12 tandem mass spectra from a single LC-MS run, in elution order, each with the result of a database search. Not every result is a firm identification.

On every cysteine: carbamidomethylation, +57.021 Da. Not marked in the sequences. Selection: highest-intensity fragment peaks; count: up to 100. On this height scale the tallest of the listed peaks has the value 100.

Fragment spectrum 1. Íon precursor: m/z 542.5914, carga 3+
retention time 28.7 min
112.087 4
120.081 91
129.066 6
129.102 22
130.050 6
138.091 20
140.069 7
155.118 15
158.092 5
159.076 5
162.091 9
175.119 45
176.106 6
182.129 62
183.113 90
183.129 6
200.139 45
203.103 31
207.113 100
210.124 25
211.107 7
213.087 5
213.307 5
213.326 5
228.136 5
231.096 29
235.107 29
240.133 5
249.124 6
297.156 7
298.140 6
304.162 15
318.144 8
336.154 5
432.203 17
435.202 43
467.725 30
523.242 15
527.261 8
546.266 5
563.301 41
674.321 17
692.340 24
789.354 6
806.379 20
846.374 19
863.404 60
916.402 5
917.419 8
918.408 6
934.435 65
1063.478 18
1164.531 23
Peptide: QVSFSE[Methyl]AGNEKMER
Assignment confidence: 80%
Other contenders: something unlisted (20%)
Peak assignments: 207.113: int(SF-CO); 120.081: imm F; 934.435: b9; 863.404: y7; 200.139: a2; 175.119: y1; 435.202: y3; 563.301: y4; 203.103: int(SE[Methyl]-CO); 467.725: y8^2+; 231.096: int(SE[Methyl]); 235.107: int(SF); 210.124: b2-H2O; 692.340: y5; 1164.531: y10; 806.379: y6; 846.374: y7-NH3; 1063.478: b10; 674.321: b6-H2O; 432.203: y7^2+; 304.162: y2; 917.419: y8-NH3; 297.156: b3-H2O; 211.107: b2-NH3; 789.354: y6-NH3; 298.140: b3-NH3; 129.066: int(AG); 213.087: int(SE[Methyl]-H2O); 158.092: y1-NH3; 546.266: y4-NH3; 228.136: b2; 112.087: imm R-NH3

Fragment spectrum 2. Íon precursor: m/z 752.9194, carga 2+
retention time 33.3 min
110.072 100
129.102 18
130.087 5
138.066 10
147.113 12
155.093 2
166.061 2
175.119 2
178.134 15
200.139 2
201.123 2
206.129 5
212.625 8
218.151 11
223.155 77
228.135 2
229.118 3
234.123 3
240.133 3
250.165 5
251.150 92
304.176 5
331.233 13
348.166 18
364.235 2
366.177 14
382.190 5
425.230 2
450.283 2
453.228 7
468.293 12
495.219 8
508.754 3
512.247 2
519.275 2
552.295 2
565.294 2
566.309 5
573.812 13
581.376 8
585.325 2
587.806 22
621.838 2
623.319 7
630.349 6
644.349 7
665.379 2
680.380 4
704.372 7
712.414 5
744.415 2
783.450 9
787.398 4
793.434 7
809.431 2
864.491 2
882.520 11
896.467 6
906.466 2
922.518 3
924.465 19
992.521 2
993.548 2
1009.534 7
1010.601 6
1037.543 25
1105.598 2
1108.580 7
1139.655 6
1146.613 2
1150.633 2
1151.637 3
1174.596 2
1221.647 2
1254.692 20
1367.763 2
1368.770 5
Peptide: no reliable match

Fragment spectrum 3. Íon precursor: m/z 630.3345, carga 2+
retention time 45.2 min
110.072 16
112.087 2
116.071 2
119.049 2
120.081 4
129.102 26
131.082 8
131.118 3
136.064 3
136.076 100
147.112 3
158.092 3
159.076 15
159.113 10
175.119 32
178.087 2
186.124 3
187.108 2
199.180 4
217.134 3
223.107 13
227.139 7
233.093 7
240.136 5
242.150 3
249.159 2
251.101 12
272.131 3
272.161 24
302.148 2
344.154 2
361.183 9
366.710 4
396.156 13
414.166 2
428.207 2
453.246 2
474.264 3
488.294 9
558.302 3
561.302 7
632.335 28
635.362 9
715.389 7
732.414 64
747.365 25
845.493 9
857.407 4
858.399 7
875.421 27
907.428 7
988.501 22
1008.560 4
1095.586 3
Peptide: YSYIPFGAGKR via the M+1 peak
Assignment confidence: 99%
Formula: C60H87N15O15
Theoretical neutral mass: 1257.6506 Da
Backbone bonds with an ion: 7 of 10
Peak assignments: 136.076: imm Y; 732.414: y7; 175.119: y1; 223.107: a2; 396.156: b3-H2O; 251.101: b2; 635.362: y6; 488.294: y5; 845.493: y8; 715.389: y7-NH3; 233.093: b2-H2O; 120.081: imm F; 1008.560: y9; 366.710: y7^2+; 158.092: y1-NH3; 186.124: int(GK); 1095.586: y10; 558.302: int(PFGAGK); 302.148: int(PFG); 414.166: b3; 112.087: imm R-NH3

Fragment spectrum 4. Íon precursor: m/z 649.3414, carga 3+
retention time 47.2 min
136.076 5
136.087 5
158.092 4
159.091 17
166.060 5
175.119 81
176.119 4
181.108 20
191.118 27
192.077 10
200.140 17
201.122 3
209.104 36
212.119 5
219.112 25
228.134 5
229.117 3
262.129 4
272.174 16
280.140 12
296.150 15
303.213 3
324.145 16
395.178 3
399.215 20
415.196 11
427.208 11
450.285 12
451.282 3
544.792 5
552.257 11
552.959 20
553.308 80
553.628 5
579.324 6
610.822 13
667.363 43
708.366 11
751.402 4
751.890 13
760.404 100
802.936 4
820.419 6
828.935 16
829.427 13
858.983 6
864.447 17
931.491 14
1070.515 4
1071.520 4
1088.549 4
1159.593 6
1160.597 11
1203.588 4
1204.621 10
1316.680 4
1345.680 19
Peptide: FAAHWLDVQR[Methyl]EEFKR
Assignment confidence: 75%
Other contenders: FAAHWLDVQRE[Methyl]EFKR (10%); something unlisted (15%)
Localization is not certain.
Peak assignments under the best match: 760.404: y11^2+; 175.119: y1; 553.308: y8^2+; 667.363: y10^2+; 209.104: int(AH); 191.118: a2; 219.112: b2; 399.215: a4; 181.108: int(AH-CO); 552.959: y12^3+; 864.447: y13^2+; 159.091: imm W; 200.140: int(VQ-CO); 324.145: int(HW); 828.935: y12^2+; 296.150: int(HW-CO); 751.890: y11-NH3^2+; 610.822: y9^2+; 450.285: y3; 280.140: int(AAH); 427.208: b4; 708.366: y5; 415.196: int(WLD); 552.257: int(HWLD); 820.419: y12-NH3^2+; 579.324: y4; 228.134: int(VQ); 544.792: y8-NH3^2+; 158.092: y1-NH3; 751.402: y11-H2O^2+; 201.122: int(LD-CO); 303.213: y2; 229.117: int(LD)

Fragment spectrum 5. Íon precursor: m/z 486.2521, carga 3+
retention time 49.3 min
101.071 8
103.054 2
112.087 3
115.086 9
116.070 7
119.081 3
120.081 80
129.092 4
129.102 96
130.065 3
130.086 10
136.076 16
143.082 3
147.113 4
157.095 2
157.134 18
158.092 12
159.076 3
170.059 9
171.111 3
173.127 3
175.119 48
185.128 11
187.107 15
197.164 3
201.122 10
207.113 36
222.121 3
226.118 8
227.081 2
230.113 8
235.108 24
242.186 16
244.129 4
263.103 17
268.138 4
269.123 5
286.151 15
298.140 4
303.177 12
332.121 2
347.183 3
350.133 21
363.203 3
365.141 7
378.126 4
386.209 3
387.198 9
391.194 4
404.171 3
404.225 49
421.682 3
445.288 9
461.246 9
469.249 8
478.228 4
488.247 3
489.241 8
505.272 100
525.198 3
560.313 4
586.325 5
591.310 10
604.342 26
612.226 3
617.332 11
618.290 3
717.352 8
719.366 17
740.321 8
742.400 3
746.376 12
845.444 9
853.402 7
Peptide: VK[Methyl]SFDFDVTTQR
Assignment confidence: 75%
Other contenders: VKSFD[Methyl]FDVTTQR (10%)
Localization is not certain.
Peak assignments under the best match: 505.272: y4; 120.081: imm F; 404.225: y3; 175.119: y1; 207.113: int(SF-CO); 604.342: y5; 235.108: int(SF); 350.133: int(SFD); 719.366: y6; 263.103: int(FD); 242.186: b2; 286.151: y2-NH3; 158.092: y1-NH3; 303.177: y2; 201.122: int(VT); 591.310: b5; 387.198: y3-NH3; 101.071: imm Q; 230.113: int(TQ); 853.402: b7; 586.325: y5-H2O; 378.126: int(DFD); 173.127: int(VT-CO); 112.087: imm R-NH3; 525.198: int(FDFD); 488.247: y4-NH3; 386.209: y3-H2O; 332.121: int(SFD-H2O)

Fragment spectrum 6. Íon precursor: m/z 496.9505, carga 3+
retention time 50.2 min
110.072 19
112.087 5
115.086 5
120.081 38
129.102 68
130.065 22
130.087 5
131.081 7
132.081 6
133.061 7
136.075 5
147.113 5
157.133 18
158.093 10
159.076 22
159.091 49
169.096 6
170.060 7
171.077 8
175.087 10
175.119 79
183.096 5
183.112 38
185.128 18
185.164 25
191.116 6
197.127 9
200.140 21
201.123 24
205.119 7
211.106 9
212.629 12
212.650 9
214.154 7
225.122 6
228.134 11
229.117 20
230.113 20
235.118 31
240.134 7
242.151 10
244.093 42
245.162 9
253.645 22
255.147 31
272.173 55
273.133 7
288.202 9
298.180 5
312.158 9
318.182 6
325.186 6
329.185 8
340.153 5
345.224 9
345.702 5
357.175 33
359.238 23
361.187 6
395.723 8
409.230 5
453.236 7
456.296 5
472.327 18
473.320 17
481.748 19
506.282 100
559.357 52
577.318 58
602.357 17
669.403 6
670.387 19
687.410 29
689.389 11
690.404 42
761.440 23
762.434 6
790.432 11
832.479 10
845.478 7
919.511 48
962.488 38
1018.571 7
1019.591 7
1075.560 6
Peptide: LDQLVSAALAPHPR via the M+1 peak
Assignment confidence: 99%
Formula: C66H110N20O19
Theoretical neutral mass: 1486.8256 Da
Backbone bonds with an ion: 12 of 13
Peak assignments: 506.282: y4; 175.119: y1; 577.318: y5; 272.173: y2; 919.511: y9; 690.404: y6; 244.093: int(DQ); 357.175: b3; 235.118: int(PH); 255.147: y2-NH3; 201.123: a2; 761.440: y7; 159.076: int(SA); 253.645: y4^2+; 229.117: b2; 230.113: int(SAA); 110.072: imm H; 157.133: int(AL-CO); 185.128: int(AL); 832.479: y8; 242.151: int(QL); 158.093: y1-NH3; 211.106: b2-H2O; 329.185: a3; 214.154: int(QL-CO); 131.081: int(SA-CO); 453.236: b4-NH3; 1018.571: y10; 205.119: y3^2+; 169.096: int(AP); 409.230: y3; 112.087: imm R-NH3; 345.702: y6^2+; 340.153: b3-NH3

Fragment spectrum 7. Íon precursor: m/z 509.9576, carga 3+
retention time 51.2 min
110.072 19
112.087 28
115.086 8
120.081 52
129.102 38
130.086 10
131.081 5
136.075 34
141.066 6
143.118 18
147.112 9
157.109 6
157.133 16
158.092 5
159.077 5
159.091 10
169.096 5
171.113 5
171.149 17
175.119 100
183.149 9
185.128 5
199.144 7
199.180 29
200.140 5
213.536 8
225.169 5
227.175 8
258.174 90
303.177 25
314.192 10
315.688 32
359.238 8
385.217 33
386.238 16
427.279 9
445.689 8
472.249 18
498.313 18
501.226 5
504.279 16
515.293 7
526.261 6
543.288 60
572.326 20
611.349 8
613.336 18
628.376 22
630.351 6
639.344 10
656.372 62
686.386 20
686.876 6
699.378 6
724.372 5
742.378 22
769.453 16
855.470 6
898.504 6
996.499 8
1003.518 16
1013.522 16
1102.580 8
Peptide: RLDSALLEDAIK[Formyl]R
Assignment confidence: 50%
Other contenders: something unlisted (50%)
Peak assignments: 175.119: y1; 656.372: b6; 543.288: b5; 385.217: b3; 315.688: y5^2+; 199.180: int(LL-CO); 112.087: imm R-NH3; 628.376: a6; 742.378: y6-NH3; 686.386: y12^2+; 572.326: y10^2+; 498.313: y4-NH3; 613.336: y5-NH3; 472.249: b4; 157.133: int(AL-CO); 1013.522: b9; 769.453: b7; 504.279: prec-NH3^3+; 639.344: b6-NH3; 996.499: b9-NH3; 227.175: int(LL); 515.293: a5; 526.261: b5-NH3; 141.066: int(SA-H2O); 630.351: y5; 855.470: y7-NH3; 157.109: y1-H2O; 898.504: b8; 185.128: int(AL); 159.077: int(SA); 158.092: y1-NH3; 131.081: int(SA-CO)

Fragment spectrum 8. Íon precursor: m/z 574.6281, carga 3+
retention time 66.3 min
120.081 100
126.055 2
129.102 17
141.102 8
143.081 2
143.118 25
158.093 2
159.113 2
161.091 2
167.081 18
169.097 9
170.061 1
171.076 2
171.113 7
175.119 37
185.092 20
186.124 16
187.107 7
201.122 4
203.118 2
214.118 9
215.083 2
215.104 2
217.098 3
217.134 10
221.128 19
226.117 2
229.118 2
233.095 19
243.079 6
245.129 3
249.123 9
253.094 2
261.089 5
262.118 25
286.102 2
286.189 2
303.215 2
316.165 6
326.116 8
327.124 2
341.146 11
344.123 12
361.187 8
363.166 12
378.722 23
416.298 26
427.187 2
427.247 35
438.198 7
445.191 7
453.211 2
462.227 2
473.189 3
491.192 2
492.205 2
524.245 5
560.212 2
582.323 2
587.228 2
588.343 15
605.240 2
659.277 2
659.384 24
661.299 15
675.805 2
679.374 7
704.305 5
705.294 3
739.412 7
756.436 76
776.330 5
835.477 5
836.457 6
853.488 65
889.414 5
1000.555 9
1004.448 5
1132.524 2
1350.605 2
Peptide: EM[Oxidation]TFEVLPPAGDIKR via the M+3 peak
Assignment confidence: 85%
Other contenders: something unlisted (15%)
Formula: C76H123N19O24S
Theoretical neutral mass: 1717.8709 Da
Backbone bonds with an ion: 7 of 14
Peak assignments: 120.081: imm F; 756.436: y7; 853.488: y8; 175.119: y1; 427.247: y8^2+; 416.298: y3; 659.384: y6; 378.722: y7^2+; 221.128: int(TF-CO); 588.343: y5; 341.146: int(PAGD); 249.123: int(TF); 169.097: int(PA); 141.102: int(PA-CO); 438.198: int(PPAGD); 739.412: y7-NH3; 836.457: y8-NH3; 835.477: y8-H2O; 201.122: int(EV-CO); 229.118: int(EV); 582.323: int(PAGDIK); 158.093: y1-NH3; 303.215: y2; 286.189: y2-NH3; 226.117: int(PAG)

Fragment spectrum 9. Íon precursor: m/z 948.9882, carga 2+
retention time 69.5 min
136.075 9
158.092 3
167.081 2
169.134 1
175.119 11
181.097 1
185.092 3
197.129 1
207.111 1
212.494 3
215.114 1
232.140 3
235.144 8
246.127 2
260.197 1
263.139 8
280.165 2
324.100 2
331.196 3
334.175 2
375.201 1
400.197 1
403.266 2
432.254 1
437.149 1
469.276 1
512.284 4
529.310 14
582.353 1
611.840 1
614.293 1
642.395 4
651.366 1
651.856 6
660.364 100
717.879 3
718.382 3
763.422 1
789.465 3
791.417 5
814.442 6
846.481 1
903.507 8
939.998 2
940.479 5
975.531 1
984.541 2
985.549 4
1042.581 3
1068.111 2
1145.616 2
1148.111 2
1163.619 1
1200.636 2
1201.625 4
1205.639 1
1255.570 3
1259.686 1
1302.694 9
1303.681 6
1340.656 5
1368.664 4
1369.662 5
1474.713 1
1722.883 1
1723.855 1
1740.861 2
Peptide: VYAEDP[Oxidation]FRNFLPSIGR
Assignment confidence: 45%
Other contenders: something unlisted (55%)
Peak assignments: 660.364: y11^2+; 529.310: y5; 175.119: y1; 136.075: imm Y; 1302.694: y11-NH3; 235.144: a2; 903.507: y8; 263.139: b2; 651.856: y11-NH3^2+; 791.417: int(P[Oxidation]FRNFL); 1369.662: b11 M+1; 940.479: prec-NH3^2+; 1340.656: a11; 1368.664: b11; 512.284: y5-NH3; 642.395: y6; 185.092: int(PS); 1042.581: y9-NH3; 789.465: y7; 718.382: y12^2+ M+1; 717.879: y12^2+; 158.092: y1-NH3; 1255.570: b10; 232.140: y2; 334.175: b3; 167.081: int(PS-H2O); 215.114: y2-NH3; 432.254: y4; 651.366: y11-H2O^2+; 375.201: int(NFL)

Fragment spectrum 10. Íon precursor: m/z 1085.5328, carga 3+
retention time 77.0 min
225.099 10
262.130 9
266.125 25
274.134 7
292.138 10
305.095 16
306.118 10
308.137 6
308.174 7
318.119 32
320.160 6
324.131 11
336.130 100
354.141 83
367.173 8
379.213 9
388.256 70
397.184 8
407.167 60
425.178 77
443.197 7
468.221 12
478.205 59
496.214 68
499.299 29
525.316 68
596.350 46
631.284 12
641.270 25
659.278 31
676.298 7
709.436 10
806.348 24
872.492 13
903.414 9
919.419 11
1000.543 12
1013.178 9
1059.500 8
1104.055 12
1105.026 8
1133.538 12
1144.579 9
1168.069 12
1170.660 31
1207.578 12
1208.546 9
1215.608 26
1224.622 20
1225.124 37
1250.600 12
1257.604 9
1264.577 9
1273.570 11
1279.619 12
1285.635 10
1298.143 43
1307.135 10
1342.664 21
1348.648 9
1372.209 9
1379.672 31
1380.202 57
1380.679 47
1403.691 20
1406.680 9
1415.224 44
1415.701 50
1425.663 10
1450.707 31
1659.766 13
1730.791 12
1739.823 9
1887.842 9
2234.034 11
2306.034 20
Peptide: ESHAAYFLQEQEMTRFDAVQYIAHGIAK via the M+1 peak
Assignment confidence: 99%
Formula: C146H217N39O44S
Theoretical neutral mass: 3252.5662 Da
Backbone bonds with an ion: 14 of 27
Peak assignments: 336.130: b3-H2O; 354.141: b3; 425.178: b4; 388.256: y4; 525.316: y5; 496.214: b5; 407.167: b4-H2O; 478.205: b5-H2O; 596.350: y6; 1415.224: y24^2+; 1298.143: y22^2+; 1225.124: y21^2+ M+1; 1379.672: y23^2+; 1450.707: y25^2+; 1170.660: y11; 659.278: b6; 1215.608: y21-H2O^2+; 641.270: b6-H2O; 266.125: int(AHG); 806.348: b7; 1224.622: y21^2+; 872.492: y8; 1168.069: y20^2+; 468.221: a5; 631.284: a6; 1104.055: y19^2+; 1000.543: y9; 919.419: b8; 225.099: int(SH); 709.436: y7; 1264.577: b21-NH3^2+; 1406.680: y24-NH3^2+; 397.184: a4; 367.173: int(SHAA); 308.174: int(HGI)

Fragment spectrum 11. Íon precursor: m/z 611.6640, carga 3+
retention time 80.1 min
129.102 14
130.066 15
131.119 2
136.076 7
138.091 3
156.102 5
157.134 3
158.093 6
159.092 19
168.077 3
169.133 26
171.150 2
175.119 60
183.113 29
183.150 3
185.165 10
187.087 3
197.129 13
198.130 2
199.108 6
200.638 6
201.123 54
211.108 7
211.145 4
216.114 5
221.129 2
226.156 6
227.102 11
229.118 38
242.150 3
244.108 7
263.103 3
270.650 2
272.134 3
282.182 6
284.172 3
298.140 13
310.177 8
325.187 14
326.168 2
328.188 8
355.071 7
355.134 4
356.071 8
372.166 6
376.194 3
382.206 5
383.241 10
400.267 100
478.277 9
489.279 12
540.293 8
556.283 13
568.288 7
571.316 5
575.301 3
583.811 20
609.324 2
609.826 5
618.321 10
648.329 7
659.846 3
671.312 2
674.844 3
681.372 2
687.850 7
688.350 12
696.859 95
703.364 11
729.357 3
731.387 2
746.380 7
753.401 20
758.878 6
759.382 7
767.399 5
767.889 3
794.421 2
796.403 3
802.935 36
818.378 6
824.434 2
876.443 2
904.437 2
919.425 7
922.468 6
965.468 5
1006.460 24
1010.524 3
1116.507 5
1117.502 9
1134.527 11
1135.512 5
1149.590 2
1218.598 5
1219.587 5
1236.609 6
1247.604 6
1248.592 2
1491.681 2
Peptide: EVVIPEAITIQELSNR with a sodium ion in place of a proton (+21.982 Da) (unlocalised)
Assignment confidence: 90%
Peak assignments: 696.859: y12^2+; 175.119: y1; 201.123: a2; 229.118: b2; 802.935: y14^2+; 753.401: y13^2+; 688.350: y12-NH3^2+; 489.279: y4; 618.321: y5; 310.177: b3-H2O; 328.188: b3; 746.380: y6; 648.329: y11^2+; 687.850: y12-H2O^2+; 211.108: b2-H2O; 158.093: y1-NH3; 376.194: y3; 272.134: y2-NH3; 729.357: y6-NH3; 794.421: y14-NH3^2+

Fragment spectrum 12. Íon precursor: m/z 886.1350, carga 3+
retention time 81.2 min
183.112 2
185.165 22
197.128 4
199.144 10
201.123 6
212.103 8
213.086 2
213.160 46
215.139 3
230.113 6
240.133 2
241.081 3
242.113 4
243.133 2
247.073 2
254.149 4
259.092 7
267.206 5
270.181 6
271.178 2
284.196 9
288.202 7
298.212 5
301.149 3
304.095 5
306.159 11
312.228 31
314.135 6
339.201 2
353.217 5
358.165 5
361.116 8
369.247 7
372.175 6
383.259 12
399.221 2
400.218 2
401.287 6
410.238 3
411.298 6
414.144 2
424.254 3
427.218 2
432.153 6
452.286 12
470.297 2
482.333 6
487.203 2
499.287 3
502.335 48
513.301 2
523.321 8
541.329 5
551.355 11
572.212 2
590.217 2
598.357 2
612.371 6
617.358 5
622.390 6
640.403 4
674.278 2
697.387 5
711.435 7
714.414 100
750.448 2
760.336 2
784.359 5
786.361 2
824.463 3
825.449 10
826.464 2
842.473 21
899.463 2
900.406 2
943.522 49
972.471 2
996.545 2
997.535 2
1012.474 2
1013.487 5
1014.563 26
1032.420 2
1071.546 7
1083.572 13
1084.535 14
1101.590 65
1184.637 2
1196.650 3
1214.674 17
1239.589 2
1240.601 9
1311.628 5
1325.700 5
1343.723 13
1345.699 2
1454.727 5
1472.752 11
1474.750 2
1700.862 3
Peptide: none found

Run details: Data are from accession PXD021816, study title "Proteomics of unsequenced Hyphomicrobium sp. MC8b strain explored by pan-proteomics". Sample species: Hyphomicrobium sp. MC8b. Sample details: strain: MC8b; material: cells; medium: mineral minimal medium; time: exponential phase; genome: PRJEB40967. Proteolysis: trypsin. The instrument used was Q Exactive HF.